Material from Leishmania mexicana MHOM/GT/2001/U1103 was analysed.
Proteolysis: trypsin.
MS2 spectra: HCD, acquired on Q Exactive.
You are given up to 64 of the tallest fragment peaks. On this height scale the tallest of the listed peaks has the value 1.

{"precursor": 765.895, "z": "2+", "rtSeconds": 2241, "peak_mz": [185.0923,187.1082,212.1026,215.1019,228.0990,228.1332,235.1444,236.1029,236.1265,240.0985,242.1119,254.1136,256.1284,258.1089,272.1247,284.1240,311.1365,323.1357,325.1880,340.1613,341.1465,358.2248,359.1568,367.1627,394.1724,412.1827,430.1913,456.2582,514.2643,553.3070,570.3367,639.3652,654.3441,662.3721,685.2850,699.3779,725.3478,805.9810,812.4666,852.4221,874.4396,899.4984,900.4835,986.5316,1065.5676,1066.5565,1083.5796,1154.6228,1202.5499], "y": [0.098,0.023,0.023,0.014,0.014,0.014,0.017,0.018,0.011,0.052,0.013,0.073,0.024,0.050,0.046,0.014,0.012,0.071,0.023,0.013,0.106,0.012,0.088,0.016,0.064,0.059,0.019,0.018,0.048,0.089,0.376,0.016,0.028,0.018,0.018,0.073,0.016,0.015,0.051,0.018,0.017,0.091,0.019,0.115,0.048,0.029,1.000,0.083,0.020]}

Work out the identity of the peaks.
y5 (570.3367), y6 +E (699.3779), y7 +L (812.4666), y8 +S (899.4984), y9 +S (986.5316), y10 +P (1083.5796), y11 +A (1154.6228), y4-17 (456.2582), y5-17 (553.3070), y10-18 (1065.5676), y10-17 (1066.5565), b3-18 (258.1089), b4-18 (359.1568), b5-18 (430.1913), int. PS (185.0923), int. PN (212.1026), int. NL (228.1332), int. PSS-18 (254.1136), int. APS (256.1284), int. PSS (272.1247), int. EPN-18 (323.1357), int. PNL (325.1880), int. EPN (341.1465)

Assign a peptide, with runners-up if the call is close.
SSTTAPSSLEPNLAR (99%)